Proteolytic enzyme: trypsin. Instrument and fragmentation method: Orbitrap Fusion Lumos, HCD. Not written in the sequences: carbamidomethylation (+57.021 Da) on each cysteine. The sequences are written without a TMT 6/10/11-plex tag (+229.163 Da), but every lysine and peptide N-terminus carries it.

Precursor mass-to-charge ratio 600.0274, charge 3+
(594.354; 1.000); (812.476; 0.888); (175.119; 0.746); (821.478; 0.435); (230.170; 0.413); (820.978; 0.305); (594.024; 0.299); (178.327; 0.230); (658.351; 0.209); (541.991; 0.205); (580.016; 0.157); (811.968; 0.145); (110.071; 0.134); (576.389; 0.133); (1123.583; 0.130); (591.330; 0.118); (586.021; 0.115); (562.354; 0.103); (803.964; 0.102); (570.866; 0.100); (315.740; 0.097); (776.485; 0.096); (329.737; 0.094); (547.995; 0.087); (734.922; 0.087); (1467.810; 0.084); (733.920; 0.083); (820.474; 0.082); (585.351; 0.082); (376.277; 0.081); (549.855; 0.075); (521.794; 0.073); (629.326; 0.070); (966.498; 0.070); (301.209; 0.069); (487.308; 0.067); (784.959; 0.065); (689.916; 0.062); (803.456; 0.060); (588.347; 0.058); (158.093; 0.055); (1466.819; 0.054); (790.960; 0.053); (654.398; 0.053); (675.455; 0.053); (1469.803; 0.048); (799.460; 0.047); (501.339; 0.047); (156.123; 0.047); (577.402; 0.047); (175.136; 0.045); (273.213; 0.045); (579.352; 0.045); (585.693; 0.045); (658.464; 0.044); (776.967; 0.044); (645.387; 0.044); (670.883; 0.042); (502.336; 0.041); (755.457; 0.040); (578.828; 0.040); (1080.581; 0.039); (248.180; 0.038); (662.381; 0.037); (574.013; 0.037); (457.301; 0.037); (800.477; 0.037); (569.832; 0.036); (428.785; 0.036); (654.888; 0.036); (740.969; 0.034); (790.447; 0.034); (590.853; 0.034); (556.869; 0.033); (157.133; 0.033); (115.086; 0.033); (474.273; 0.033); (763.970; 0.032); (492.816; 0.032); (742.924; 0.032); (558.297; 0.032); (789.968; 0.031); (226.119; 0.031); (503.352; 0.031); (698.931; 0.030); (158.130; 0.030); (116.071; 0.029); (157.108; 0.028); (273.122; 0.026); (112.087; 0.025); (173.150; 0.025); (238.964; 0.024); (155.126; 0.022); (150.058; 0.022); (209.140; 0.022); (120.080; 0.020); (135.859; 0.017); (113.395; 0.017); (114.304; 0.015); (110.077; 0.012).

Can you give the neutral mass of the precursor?
First m/z − 1.00728, then × 3: 1797.060 Da.

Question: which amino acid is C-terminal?
Residue: arginine (R).

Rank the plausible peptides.
AKPTGARPSALDR
P(correct): 99%
Other contenders: none

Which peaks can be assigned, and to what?
y(1) +R	175.119
y(4) +ALD	474.273
y(6) +PS	658.351
b(1) +A	301.209
b(2) +K	658.464
b(2)++	329.737
b(4)++ +PT	428.785
b(5)++ +G	457.301
b(6)++ +A	492.816
b(7)++ +R	570.866
b(12)++	812.476
y(1)-H2O	157.108
y(1)-NH3	158.093
y(2)-NH3	273.122
y(11)-NH3	1123.583
b(7)-NH3++	562.354
b(9)-NH3++	654.398
b(10)-NH3++	689.916
b(12)-NH3++	803.964
a(1)	273.213
precursor-H2O+++	594.024
precursor-NH3+++	594.354
imm(R-NH3)	112.087
tag ion	230.170

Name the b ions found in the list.
b1, b2, b4, b5, b6, b7 and b12.

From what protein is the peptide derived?
WD repeat-containing protein 46 (WDR46, O15213), residues 595 to 607.

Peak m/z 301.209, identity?
For m/z 301.209, the assignment is b(1): the first residue (A), charge 1+.

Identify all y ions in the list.
y1, y4 and y6.